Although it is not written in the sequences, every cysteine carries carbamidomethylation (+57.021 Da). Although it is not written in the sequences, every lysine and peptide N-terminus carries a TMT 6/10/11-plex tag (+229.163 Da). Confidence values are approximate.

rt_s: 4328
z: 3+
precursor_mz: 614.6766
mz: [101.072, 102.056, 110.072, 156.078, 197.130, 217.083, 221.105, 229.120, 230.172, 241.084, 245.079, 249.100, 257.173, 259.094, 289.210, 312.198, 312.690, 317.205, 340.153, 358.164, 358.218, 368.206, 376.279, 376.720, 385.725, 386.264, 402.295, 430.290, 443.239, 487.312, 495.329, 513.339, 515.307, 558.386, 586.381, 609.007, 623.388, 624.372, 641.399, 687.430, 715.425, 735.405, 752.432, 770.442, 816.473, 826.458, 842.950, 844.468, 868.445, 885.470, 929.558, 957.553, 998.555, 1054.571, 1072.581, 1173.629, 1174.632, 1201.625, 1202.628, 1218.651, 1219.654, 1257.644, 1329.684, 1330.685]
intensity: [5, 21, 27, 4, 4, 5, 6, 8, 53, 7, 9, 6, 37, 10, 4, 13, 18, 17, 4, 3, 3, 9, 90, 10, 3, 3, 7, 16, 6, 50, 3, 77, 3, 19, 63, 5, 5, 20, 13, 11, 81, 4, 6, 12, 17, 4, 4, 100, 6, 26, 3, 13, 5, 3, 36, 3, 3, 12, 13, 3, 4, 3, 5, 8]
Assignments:
m/z 376.279: y1 +K
m/z 513.339: y2 +H
m/z 257.173: y2++
m/z 641.399: y3 +Q
m/z 770.442: y4 +E
m/z 385.725: y4++
m/z 885.470: y5 +D
m/z 443.239: y5++
m/z 998.555: y6 +I
m/z 317.205: b1 +S
m/z 430.290: b2 +I
m/z 487.312: b3 +G
m/z 586.381: b4 +V
m/z 715.425: b5 +E
m/z 844.468: b6 +E
m/z 957.553: b7 +I
m/z 1072.581: b8 +D
m/z 1201.625: b9 +E
m/z 1329.684: b10 +Q
m/z 495.329: y2-H2O
m/z 623.388: y3-H2O
m/z 624.372: y3-NH3
m/z 312.690: y3-NH3++
m/z 752.432: y4-H2O
m/z 376.720: y4-H2O++
m/z 868.445: y5-NH3
m/z 826.458: b6-H2O
m/z 1054.571: b8-H2O
m/z 289.210: a1
m/z 402.295: a2
m/z 558.386: a4
m/z 687.430: a5
m/z 816.473: a6
m/z 929.558: a7
m/z 1173.629: a9
m/z 609.007: precursor-NH3+++
m/z 217.083: internal DE-CO
m/z 229.120: internal VE
m/z 241.084: internal EE-H2O
m/z 245.079: internal DE
m/z 259.094: internal EE
m/z 340.153: internal VEE-H2O
m/z 358.164: internal VEE
m/z 101.072: Imm-Q
m/z 102.056: Imm-E
m/z 110.072: Imm-H
m/z 230.172: whole tag
m/z 1174.632: a9 M+1
m/z 1202.628: b9 M+1
m/z 1330.685: b10 M+1
Suggested sequence: SIGVEEIDEQHK
Chance of being right: 99%
Mods: only the fixed ones | Molecular formula: C74[13C]8H134N18[15N]2O27 | Precursor error: +7.8 ppm | Bond coverage: 11 of 11 | Source protein: Hemerythrin-like metal-binding protein (Dhaf_0183, B8FZG8) | Measured neutral mass: 1841.008 Da | Termini: one end was not made by the enzyme

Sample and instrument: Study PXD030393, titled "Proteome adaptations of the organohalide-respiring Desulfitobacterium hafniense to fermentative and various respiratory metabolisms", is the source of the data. Taxon: Desulfitobacterium hafniense DCB-2. Protein digestion was performed with trypsin. Data were collected with HCD fragmentation on Orbitrap Fusion Lumos.